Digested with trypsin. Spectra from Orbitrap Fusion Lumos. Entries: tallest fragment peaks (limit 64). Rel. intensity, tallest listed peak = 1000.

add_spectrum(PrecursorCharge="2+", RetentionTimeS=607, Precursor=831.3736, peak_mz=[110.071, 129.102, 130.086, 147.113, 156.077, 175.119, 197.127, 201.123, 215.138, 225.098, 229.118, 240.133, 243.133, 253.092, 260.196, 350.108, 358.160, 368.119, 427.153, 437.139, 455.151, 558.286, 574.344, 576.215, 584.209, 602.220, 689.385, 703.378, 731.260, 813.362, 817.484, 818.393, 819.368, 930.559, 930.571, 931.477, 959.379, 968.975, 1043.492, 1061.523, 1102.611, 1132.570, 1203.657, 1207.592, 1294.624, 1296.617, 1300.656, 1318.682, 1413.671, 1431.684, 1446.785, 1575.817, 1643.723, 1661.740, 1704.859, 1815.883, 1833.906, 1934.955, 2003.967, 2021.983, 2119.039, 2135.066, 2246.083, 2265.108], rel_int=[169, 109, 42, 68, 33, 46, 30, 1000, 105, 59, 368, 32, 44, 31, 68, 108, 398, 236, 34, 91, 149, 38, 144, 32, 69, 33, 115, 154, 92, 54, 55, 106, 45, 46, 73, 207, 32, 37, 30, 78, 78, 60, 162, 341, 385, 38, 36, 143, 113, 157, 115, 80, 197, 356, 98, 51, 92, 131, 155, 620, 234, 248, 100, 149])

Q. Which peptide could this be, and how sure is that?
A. DDHSFELDETALNR
Match probability: 99%

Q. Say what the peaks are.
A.
m/z 175.119: y1 +R
m/z 703.378: y6
m/z 818.393: y7 +D
m/z 931.477: y8 +L
m/z 1207.592: y10 +FE
m/z 1294.624: y11 +S
m/z 1431.684: y12 +H
m/z 368.119: b3 +DDH
m/z 455.151: b4 +S
m/z 602.220: b5 +F
m/z 731.260: b6 +E
m/z 959.379: b8 +LD
m/z 1043.492: y9-17
m/z 1413.671: y12-18
m/z 350.108: b3-18
m/z 437.139: b4-18
m/z 584.209: b5-18
m/z 427.153: a4
m/z 1661.740: precursor
m/z 358.160: int(ELD)
m/z 110.071: imm(H)

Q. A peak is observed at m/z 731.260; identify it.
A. For m/z 731.260, the assignment is b6: the first 6 residues (DDHSFE), charge 1+.

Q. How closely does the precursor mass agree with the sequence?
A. The calculated m/z is 831.3737, so the error is -0.1 ppm.